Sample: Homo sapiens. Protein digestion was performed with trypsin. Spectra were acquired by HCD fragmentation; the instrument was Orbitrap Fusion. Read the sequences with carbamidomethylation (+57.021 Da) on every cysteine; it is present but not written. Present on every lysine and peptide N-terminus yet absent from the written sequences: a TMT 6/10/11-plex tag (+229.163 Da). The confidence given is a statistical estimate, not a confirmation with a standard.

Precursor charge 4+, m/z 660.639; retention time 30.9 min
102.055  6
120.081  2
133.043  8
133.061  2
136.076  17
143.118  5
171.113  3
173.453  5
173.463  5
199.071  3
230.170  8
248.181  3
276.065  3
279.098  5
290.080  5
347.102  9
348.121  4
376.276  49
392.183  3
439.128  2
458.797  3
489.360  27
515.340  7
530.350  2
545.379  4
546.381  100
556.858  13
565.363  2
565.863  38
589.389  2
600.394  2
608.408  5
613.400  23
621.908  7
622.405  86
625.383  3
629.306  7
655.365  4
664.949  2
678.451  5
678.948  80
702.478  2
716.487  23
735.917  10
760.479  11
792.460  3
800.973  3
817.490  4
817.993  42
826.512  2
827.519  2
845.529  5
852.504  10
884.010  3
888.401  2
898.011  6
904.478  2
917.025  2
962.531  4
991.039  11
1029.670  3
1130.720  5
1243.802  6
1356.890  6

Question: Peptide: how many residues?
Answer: Its length is 17 residues.

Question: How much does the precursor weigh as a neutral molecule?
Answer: Taking the proton mass 1.00728 off the m/z and then multiplying by 4 gives 2638.527 Da.

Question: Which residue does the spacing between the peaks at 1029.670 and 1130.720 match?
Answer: A gap of 101.050 fits threonine (T), residue mass 101.048.

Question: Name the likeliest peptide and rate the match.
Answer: KVETITIIYDCEGLGLK [very strong, 99%]

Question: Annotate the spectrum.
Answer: 102.055: immonium E, 133.043: immonium C(cam), 136.076: immonium Y, 143.118: internal GL-CO, 171.113: internal GL, 230.170: cleaved tag, 276.065: internal DC, 279.098: internal YD, 290.080: internal CE, 347.102: internal CEG, 376.276: y1, 392.183: internal IYD, 439.128: internal YDC, 458.797: b4^2, 489.360: y2, 515.340: b5^2, 546.381: y3, 556.858: b6-H2O^2, 565.863: b6^2, 613.400: b7-H2O^2, 622.405: b7^2, 678.948: b8^2, 716.487: y5, 760.479: b9^2, 817.993: b10^2, 827.519: y6-H2O, 845.529: y6, 898.011: b11^2, 962.531: b12^2, 991.039: b13^2, 1029.670: b5, 1130.720: b6, 1243.802: b7, 1356.890: b8

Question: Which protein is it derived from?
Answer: SEC14-like protein 2 (SEC14L2, O76054), residues 145 to 161.

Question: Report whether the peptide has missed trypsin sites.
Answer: Number missed: 1, directly after K1.

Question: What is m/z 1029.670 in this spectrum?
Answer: m/z 1029.670 is b5: the first 5 residues (KVETI), charge 1+.